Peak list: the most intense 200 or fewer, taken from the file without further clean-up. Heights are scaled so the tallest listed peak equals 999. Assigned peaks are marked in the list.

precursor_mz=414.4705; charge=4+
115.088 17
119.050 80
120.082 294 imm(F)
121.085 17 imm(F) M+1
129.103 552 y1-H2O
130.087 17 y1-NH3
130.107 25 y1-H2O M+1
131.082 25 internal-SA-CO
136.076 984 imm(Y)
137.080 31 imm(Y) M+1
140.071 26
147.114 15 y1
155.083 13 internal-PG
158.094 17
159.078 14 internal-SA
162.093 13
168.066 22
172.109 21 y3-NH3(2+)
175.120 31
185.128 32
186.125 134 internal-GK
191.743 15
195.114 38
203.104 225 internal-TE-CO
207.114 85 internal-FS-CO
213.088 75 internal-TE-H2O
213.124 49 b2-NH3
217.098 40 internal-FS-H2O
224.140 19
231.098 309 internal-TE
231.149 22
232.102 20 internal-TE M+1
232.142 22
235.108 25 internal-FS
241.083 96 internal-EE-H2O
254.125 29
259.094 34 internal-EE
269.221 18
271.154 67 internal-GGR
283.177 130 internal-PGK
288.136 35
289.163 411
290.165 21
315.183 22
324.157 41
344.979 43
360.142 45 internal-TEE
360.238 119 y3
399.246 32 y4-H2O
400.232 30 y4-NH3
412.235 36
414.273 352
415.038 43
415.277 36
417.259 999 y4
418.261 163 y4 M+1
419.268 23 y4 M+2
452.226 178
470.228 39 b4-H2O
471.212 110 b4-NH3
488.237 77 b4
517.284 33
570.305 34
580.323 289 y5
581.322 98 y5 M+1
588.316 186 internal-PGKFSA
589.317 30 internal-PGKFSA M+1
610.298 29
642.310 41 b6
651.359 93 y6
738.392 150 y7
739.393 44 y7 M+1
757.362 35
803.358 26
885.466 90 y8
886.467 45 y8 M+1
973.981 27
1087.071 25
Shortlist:
1) KTEEPGKFSAYGGRK (confidence 99%)
Modifications: none
Explained intensity: 77%
Protein's organism: Homo sapiens
Neutral mass: 1653.853 Da
Residues the ladder does not order: K1-E4, P5-G6, G13-R14

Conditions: The material is from Homo sapiens. The peptides result from digestion with trypsin. Peptides were fragmented with HCD.